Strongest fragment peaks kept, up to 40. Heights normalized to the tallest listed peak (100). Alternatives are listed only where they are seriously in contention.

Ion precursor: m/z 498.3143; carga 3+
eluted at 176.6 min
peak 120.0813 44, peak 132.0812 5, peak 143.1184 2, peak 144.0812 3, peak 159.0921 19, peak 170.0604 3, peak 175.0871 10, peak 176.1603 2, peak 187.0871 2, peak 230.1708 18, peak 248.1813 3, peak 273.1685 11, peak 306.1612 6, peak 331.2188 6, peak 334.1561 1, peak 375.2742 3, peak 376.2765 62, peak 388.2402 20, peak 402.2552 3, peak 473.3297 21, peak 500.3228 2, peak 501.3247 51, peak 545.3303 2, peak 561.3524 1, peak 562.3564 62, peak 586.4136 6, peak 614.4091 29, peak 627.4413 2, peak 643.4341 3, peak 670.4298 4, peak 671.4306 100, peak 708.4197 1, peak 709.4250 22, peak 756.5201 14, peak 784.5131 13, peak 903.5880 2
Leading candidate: (tmt)-TGLLGIFWK(tmt) 99%
Elemental formula: C68[13C]8H119N13[15N]2O15; Explained intensity: 91%; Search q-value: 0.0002; From protein: Protein kish-A (TMEM167A, Q8TBQ9); Species: Homo sapiens; Order not fixed by the main ion series: none
Assigned peaks: 671.4306 (b5+) | 562.3564 (y2+) | 376.2765 (y1+) | 501.3247 (b3+) | 120.0813 (F immonium) | 614.4091 (b4+) | 709.4250 (y3+) | 473.3297 (a3+) | 388.2402 (b2+) | 159.0921 (W immonium) | 230.1708 (whole tag) | 756.5201 (a6+) | 784.5131 (b6+) | 273.1685 (y2-NH3++) | 586.4136 (a4+) | 306.1612 (internal-FW-CO) | 331.2188 (b1+) | 643.4341 (a5+) | 545.3303 (y2-NH3+) | 334.1561 (internal-FW)

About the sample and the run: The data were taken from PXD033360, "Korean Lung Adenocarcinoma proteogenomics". Sample organism: Homo sapiens. Conditions of this sample: material: lung tissue; clinical group: never-smoker lung adenocarcinoma without EGFR or ALK alteration; extract: tryptic peptides, high-pH reversed-phase fraction, global proteome; fraction: 16. Digestion: trypsin. How were the spectra acquired? On Q Exactive, using HCD.